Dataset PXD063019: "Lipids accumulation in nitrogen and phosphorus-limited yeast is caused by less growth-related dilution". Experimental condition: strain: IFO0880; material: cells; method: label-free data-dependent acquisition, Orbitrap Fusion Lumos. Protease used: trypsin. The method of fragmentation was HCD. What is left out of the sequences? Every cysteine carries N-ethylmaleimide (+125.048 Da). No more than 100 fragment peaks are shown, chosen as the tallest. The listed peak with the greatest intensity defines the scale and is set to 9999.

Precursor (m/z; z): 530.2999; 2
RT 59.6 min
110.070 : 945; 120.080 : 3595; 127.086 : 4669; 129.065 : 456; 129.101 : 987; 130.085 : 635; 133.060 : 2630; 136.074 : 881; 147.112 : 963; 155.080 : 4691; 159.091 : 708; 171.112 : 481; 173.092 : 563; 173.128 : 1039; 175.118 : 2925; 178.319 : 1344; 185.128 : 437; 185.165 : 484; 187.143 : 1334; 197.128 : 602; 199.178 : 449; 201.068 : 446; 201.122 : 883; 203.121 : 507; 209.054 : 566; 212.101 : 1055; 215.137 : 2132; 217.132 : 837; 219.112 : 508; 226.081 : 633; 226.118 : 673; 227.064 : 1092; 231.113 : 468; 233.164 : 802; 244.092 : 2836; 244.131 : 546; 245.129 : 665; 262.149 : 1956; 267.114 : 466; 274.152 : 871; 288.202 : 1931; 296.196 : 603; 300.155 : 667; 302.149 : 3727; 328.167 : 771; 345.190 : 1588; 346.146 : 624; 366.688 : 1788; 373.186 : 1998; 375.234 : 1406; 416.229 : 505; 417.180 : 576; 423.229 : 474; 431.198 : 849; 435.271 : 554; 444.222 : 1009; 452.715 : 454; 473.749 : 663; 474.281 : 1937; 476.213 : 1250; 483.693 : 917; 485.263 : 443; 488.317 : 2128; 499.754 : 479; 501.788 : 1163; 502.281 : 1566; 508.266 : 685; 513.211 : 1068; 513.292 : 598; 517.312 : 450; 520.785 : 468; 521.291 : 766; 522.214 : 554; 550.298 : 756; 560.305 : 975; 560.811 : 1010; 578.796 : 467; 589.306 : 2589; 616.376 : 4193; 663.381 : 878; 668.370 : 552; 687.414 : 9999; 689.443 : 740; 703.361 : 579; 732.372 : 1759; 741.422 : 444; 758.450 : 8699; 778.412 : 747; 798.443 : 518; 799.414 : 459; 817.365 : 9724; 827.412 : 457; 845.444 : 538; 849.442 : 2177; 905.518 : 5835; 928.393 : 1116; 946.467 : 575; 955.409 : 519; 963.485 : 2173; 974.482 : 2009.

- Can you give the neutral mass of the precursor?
  It is 1058.585 Da, since (m/z − 1.00728) × 2 gives that value.

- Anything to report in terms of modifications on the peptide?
  No, none to report.

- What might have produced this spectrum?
  - GPFAAQLLSR (confidence 99%)

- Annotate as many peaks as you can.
  120.08: F immonium, 127.09: a2, 155.08: b2, 173.13: int. LS-CO, 175.12: y1, 201.12: int. LS, 217.13: int. PF-CO, 219.11: int. FA, 245.13: int. PF, 262.15: y2, 274.15: a3, 302.15: b3, 345.19: a4, 373.19: b4, 375.23: y3, 416.23: a5, 444.22: b5, 488.32: y4, 501.79: y9^2+, 521.29: p-H2O^2+, 616.38: y5, 687.41: y6, 741.42: y7-NH3, 758.45: y7, 798.44: b8, 905.52: y8